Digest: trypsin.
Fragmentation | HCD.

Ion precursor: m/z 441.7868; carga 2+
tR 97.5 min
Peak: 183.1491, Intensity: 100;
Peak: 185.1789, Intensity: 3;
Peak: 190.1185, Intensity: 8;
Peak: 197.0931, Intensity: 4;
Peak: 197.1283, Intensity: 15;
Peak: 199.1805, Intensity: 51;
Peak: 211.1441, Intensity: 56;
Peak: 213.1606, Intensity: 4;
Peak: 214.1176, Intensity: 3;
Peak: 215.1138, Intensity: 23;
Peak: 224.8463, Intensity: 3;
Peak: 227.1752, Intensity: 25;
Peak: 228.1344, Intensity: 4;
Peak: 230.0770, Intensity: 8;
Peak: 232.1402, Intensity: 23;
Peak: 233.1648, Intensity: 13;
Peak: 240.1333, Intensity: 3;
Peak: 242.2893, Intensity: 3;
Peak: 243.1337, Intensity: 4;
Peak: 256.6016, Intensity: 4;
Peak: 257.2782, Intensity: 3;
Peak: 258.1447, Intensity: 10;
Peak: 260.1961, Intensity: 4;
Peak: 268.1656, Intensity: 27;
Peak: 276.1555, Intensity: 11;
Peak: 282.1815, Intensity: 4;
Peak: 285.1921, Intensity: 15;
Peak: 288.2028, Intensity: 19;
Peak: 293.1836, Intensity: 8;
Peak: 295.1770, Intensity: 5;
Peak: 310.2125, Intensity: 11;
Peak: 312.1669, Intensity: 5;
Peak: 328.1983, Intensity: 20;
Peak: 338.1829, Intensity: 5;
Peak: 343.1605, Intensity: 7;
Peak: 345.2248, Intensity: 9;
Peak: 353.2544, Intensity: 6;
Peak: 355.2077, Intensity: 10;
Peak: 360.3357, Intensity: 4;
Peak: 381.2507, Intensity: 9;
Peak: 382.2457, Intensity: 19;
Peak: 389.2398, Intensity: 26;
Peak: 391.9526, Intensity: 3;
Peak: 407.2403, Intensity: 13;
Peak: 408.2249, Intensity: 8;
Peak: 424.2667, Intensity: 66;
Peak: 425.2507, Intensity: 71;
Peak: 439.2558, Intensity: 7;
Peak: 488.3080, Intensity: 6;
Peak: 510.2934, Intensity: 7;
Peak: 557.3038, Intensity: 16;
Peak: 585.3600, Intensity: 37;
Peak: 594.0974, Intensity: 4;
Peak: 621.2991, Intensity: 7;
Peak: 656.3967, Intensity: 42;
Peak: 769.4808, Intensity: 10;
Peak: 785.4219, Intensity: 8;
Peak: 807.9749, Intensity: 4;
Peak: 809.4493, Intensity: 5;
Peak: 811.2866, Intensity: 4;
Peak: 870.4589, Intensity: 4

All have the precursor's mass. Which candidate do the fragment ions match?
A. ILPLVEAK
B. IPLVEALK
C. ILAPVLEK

The peptide is ILAPVLEK (C). Matched b and y ions per candidate: 3 for A, 3 for B and 8 for C.

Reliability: very high, 99%
Fragment ions: 276.16 [y2], 389.24 [y3], 488.31 [y4], 585.36 [y5], 293.18 [y5(2+)], 656.40 [y6], 769.48 [y7], 227.18 [b2], 258.14 [y2-H2O], 199.18 [a2], 268.17 [internal APV], 282.18 [internal LAP], 310.21 [internal PVL], 381.25 [internal LAPV], 439.26 [internal PVLE]